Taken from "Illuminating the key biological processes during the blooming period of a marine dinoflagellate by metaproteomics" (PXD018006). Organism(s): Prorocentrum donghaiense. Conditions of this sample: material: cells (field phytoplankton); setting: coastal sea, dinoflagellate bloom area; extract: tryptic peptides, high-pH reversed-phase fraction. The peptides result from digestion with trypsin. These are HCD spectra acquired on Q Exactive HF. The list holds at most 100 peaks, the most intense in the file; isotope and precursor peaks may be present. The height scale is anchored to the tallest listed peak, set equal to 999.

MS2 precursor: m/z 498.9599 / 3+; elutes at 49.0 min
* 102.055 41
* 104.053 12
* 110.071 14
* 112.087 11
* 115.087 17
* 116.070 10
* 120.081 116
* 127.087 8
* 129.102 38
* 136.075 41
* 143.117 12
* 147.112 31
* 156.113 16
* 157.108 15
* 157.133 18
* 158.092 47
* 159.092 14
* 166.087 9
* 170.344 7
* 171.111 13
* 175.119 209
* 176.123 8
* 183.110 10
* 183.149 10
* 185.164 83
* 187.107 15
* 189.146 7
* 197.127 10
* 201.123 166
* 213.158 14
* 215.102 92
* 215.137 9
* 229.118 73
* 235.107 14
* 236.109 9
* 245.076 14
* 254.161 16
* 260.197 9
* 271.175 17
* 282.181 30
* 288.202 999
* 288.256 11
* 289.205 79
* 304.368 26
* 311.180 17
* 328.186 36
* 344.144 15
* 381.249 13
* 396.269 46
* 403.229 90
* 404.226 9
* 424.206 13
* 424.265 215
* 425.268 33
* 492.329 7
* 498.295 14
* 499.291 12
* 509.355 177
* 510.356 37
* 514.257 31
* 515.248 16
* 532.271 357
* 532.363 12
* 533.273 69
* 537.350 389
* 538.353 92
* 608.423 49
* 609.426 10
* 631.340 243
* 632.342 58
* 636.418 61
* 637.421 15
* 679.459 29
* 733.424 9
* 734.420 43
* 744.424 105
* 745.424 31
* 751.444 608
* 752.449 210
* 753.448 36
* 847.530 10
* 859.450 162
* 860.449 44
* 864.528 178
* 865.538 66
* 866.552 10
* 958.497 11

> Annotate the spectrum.
175.119 y1, 288.202 y2, 403.229 y3, 532.271 y4, 631.340 y5, 744.424 y6, 859.450 y7, 254.161 b2, 311.180 b3, 424.265 b4, 537.350 b5, 636.418 b6, 751.444 b7, 864.528 b8, 157.108 y1-H2O, 158.092 y1-NH3, 271.175 y2-NH3, 514.257 y4-H2O, 515.248 y4-NH3, 734.420 b7-NH3, 396.269 a4, 509.355 a5, 608.423 a6, 143.117 internal GL-CO, 171.111 internal GL, 185.164 internal IV-CO, 187.107 internal VD-CO, 201.123 internal DL-CO, 213.158 internal IV, 215.102 internal VD, 229.118 internal DL, 245.076 internal ED, 328.186 internal IVD, 344.144 internal VED, 381.249 internal PGLI, 102.055 Imm-E, 112.087 Imm-R-NH3, 176.123 y1 M+1, 289.205 y2 M+1, 425.268 b4 M+1, 510.356 a5 M+1, 533.273 y4 M+1, 538.353 b5 M+1, 609.426 a6 M+1, 632.342 y5 M+1, 637.421 b6 M+1, 745.424 y6 M+1, 752.449 b7 M+1, 753.448 b7 M+2, 860.449 y7 M+1, 865.538 b8 M+1

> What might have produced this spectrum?
RPGLIVDLVEDIR, 0.99